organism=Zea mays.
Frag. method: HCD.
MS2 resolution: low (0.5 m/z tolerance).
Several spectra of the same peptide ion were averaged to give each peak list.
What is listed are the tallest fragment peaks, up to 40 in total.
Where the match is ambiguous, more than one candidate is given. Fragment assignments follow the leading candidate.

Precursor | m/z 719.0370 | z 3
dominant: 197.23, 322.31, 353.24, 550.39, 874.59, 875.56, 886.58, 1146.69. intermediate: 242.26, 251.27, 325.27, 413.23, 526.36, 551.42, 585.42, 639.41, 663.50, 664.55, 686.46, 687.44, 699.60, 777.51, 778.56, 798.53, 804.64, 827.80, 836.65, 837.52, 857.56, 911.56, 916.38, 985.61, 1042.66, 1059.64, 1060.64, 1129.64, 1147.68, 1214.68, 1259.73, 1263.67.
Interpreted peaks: 874.59 y7, 353.24 b3-H2O, 875.56 y7 M+1, 550.39 y4, 1146.69 y10, 322.31 y2, 777.51 y6, 663.50 y5, 1059.64 y9, 985.61 y8-NH3, 1259.73 y11, 836.65 y14 2+, 1147.68 y10 M+1, 1263.67 b11-H2O, 664.55 y5 M+1, 551.42 y4 M+1, 778.56 y6 M+1, 857.56 y7-NH3, 1129.64 y10-NH3, 1042.66 y9-NH3
Plausible peptides:
1. EIQIM[Oxidation]QHLSGQPNIVEFR [99%]
Modified residues: oxidation on M5
Chemical formula: C94H151N27O29S
Bond coverage: 9 of 17
Protein match: Calcium-dependent protein kinase 2 (CPK2, P49101)
Protein's organism: Zea mays
Stretches of unproven order: E1-I4, M5-H7, G10-Q11, V15-E16, F17-R18